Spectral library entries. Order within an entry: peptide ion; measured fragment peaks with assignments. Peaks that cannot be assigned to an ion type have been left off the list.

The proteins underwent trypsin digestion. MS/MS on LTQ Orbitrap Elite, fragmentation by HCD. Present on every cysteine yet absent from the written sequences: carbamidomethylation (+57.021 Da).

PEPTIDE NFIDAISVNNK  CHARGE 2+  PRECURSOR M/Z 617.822
{120.081, 18.9} <imm F>
{129.102, 5.1} <y1-H2O>
{147.112, 2.3} <y1>
{173.128, 2.8} <int. IS-CO>
{201.123, 1.6} <int. IS>
{229.093, 1.2} <int. NN>
{229.118, 2.6} <int. ID>
{234.123, 100.0} <a2>
{244.129, 1.8} <y2-NH3>
{245.091, 1.6} <b2-NH3>
{261.156, 7.2} <y2>
{262.118, 46.1} <b2>
{300.155, 4.5} <int. IDA>
{301.153, 2.3} <int. SVN>
{357.192, 3.4} <b3-H2O>
{358.171, 9.2} <b3-NH3>
{375.200, 41.3} <b3>
{387.187, 2.1} <int. DAIS>
{415.193, 1.6} <int. SVNN>
{473.204, 2.6} <b4-NH3>
{474.268, 9.0} <y4>
{490.230, 3.7} <b4>
{543.289, 1.2} <y5-H2O>
{561.298, 36.4} <y5>
{608.818, 1.2} <prec-H2O²⁺>
{609.323, 1.3} <prec-H2O²⁺ M+1>
{674.382, 18.5} <y6>
{728.393, 1.6} <y7-NH3>
{745.419, 21.6} <y7>
{843.414, 5.0} <b8-NH3>
{860.445, 80.9} <b8>
{955.523, 1.8} <y9-H2O>
{973.529, 65.0} <y9>
{1120.591, 1.1} <y10>
P(correct): 0.99

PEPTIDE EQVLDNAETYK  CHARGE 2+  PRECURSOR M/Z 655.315
{129.102, 4.5} <y1-H2O>
{130.086, 3.0} <y1-NH3>
{136.075, 2.3} <imm Y>
{147.112, 6.0} <y1>
{185.164, 6.9} <int. VL-CO>
{213.159, 2.5} <int. VL>
{230.112, 3.3} <a2>
{240.097, 65.2} <b2-H2O>
{241.081, 7.6} <b2-NH3>
{258.108, 46.6} <b2>
{301.114, 2.0} <int. DNA>
{310.174, 12.0} <y2>
{328.186, 3.3} <int. VLD>
{339.165, 44.9} <b3-H2O>
{357.177, 12.0} <b3>
{411.224, 15.9} <y3>
{452.251, 3.5} <b4-H2O>
{522.254, 4.2} <y4-H2O>
{540.269, 10.6} <y4>
{581.787, 2.5} <y10-H2O²⁺>
{611.297, 10.5} <y5>
{646.308, 2.6} <prec-H2O²⁺>
{646.813, 3.3} <prec-H2O²⁺ M+1>
{725.345, 33.8} <y6>
{822.360, 5.0} <y7-H2O>
{823.346, 8.2} <y7-NH3>
{840.371, 84.1} <y7>
{935.440, 4.0} <y8-H2O>
{936.433, 6.9} <y8-NH3>
{953.455, 100.0} <y8>
{1034.515, 4.9} <y9-H2O>
{1052.523, 67.7} <y9>
{1163.546, 3.5} <y10-NH3>
P(correct): 0.99

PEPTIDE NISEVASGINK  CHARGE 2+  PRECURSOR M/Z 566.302
{129.102, 9.6} <y1-H2O>
{130.086, 2.2} <y1-NH3>
{147.112, 4.9} <y1>
{171.112, 1.9} <int. VA>
{183.111, 5.8} <int. IS-H2O>
{198.086, 3.2} <int. ASG-H2O>
{200.139, 86.4} <a2>
{201.124, 2.4} <int. IS>
{211.106, 2.4} <b2-NH3>
{216.097, 7.1} <int. ASG>
{228.134, 22.4} <b2>
{261.154, 8.6} <y2>
{297.156, 3.1} <b3-H2O>
{298.142, 2.5} <b3-NH3>
{315.166, 3.5} <b3>
{316.150, 3.0} <int. SEV>
{329.182, 2.4} <int. ASGI>
{374.236, 2.1} <y3>
{426.198, 5.1} <b4-H2O>
{431.259, 5.3} <y4>
{444.211, 2.4} <b4>
{518.292, 10.6} <y5>
{543.280, 2.7} <b5>
{557.302, 6.8} <prec-H2O²⁺>
{557.792, 4.3} <prec-NH3²⁺>
{589.330, 18.9} <y6>
{597.286, 1.9} <b6-NH3>
{688.397, 15.9} <y7>
{817.441, 13.0} <y8>
{886.457, 5.3} <y9-H2O>
{904.470, 100.0} <y9>
P(correct): 0.99

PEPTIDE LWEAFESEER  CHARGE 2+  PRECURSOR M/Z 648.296
{120.079, 12.8} <imm F>
{159.091, 17.6} <imm W>
{175.117, 13.6} <y1>
{201.086, 6.0} <int. EA>
{272.175, 28.4} <a2>
{300.170, 32.7} <b2>
{304.161, 3.6} <y2>
{316.130, 6.8} <int. WE>
{387.164, 3.4} <int. WEA>
{429.211, 8.0} <b3>
{520.236, 13.7} <y4>
{796.350, 30.6} <y6>
{867.380, 44.9} <y7>
{978.411, 11.9} <y8-H2O>
{996.424, 100.0} <y8>
{1182.509, 8.5} <y9>
P(correct): 0.99

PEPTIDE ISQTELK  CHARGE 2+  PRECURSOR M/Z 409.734
{129.101, 6.9} <y1-H2O>
{130.085, 6.3} <y1-NH3>
{147.113, 9.8} <y1>
{173.128, 14.7} <a2>
{201.122, 6.0} <b2>
{260.196, 16.5} <y2>
{311.171, 2.9} <b3-H2O>
{329.179, 2.9} <b3>
{344.181, 6.3} <y6-H2O²⁺>
{371.227, 4.1} <y3-H2O>
{389.237, 5.2} <y3>
{446.187, 8.4} <int. SQTE>
{490.284, 15.8} <y4>
{531.276, 2.3} <a5>
{559.272, 4.9} <b5>
{600.325, 8.5} <y5-H2O>
{601.319, 13.6} <y5-NH3>
{618.346, 12.0} <y5>
{687.362, 9.1} <y6-H2O>
{705.376, 100.0} <y6>
P(correct): 0.99

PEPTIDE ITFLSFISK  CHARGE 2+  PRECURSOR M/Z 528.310
{120.081, 16.9} <imm F>
{129.102, 1.3} <y1-H2O>
{147.113, 1.9} <y1>
{187.144, 44.4} <a2>
{197.128, 8.0} <b2-H2O>
{215.138, 29.2} <b2>
{221.128, 9.1} <int. TF-CO>
{231.112, 1.1} <int. TF-H2O>
{233.164, 7.5} <int. FL-CO>
{234.144, 11.3} <y2>
{235.108, 1.9} <int. SF>
{249.123, 5.0} <int. TF>
{261.159, 4.8} <int. FL>
{329.220, 1.0} <y3-H2O>
{330.180, 4.9} <int. FLS-H2O>
{344.196, 12.7} <b3-H2O>
{347.228, 9.2} <y3>
{348.190, 6.8} <int. FLS>
{362.206, 3.2} <b3>
{421.242, 2.9} <y7²⁺>
{435.223, 1.4} <int. SFIS>
{461.277, 2.0} <int. LSFI>
{494.296, 7.6} <y4>
{519.303, 2.1} <prec-H2O²⁺>
{563.319, 2.2} <y5-H2O>
{581.328, 37.7} <y5>
{676.405, 1.2} <y6-H2O>
{691.380, 2.1} <b6-H2O>
{694.411, 36.6} <y6>
{709.389, 2.1} <b6>
{823.475, 2.3} <y7-H2O>
{841.479, 100.0} <y7>
{924.514, 4.2} <y8-H2O>
{942.526, 60.4} <y8>
P(correct): 0.99